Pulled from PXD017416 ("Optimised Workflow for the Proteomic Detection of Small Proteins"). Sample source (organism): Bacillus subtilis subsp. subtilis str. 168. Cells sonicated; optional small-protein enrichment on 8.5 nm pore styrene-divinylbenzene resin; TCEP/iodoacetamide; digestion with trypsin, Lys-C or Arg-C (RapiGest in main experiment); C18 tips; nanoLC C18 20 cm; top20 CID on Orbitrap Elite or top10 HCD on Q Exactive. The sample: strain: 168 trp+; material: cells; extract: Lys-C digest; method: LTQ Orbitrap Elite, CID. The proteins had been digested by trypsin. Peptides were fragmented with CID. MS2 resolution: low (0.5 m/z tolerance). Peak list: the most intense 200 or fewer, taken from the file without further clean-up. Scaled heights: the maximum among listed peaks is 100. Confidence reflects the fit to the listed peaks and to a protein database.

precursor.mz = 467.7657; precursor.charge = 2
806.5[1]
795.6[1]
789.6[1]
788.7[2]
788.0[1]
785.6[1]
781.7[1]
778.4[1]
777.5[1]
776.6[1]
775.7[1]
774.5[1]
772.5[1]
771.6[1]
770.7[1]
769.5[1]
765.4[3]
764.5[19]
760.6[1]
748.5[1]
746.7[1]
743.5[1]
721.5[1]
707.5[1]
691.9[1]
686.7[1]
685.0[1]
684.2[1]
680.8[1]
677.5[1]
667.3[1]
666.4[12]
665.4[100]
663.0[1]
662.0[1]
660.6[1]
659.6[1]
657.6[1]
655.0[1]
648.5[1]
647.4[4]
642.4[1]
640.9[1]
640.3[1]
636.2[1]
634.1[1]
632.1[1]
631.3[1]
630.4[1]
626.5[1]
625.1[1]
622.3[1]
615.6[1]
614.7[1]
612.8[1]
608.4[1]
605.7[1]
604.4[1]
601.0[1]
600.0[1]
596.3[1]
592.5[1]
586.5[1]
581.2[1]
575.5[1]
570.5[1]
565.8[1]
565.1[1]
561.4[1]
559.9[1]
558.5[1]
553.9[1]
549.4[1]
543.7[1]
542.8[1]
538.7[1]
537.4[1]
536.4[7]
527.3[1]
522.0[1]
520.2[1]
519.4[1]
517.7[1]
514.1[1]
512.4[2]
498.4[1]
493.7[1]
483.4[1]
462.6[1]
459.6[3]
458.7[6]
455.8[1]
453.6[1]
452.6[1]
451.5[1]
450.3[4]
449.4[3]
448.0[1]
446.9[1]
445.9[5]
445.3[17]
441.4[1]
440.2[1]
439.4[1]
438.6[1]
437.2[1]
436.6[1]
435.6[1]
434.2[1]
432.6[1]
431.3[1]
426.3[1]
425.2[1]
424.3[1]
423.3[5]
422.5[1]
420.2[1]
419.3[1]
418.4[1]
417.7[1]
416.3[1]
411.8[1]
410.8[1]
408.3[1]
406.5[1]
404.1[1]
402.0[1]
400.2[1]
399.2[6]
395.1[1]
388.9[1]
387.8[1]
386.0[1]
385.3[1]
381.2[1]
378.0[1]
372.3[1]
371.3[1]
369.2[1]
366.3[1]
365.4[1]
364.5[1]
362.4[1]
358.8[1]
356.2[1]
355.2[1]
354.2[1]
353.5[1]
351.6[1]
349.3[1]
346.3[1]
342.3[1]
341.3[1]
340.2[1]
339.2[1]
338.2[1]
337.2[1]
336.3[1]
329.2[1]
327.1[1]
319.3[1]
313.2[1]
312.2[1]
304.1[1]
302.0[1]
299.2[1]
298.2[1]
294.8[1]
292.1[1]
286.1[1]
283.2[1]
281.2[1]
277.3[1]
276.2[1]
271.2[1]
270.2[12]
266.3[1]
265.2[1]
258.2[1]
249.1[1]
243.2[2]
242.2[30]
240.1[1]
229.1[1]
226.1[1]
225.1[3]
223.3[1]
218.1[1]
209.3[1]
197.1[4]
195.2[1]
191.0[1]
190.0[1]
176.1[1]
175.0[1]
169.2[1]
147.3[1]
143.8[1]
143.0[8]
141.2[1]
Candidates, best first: {"(cam)-LVELFEK": "fair"}
Measured neutral mass: 933.517 Da
Peak labels:
- y3, 423.3
- y4, 536.4
- y5, 665.4
- y6, 764.5
- b2, 270.2
- b3, 399.2
- y5-18, 647.4
- a1, 143.0
- a2, 242.2
- b3 13C, 400.2
- y3 13C, 424.3
- y4 13C, 537.4
- y5-18 13C, 648.5
- y5 13C, 666.4
- y6 13C, 765.4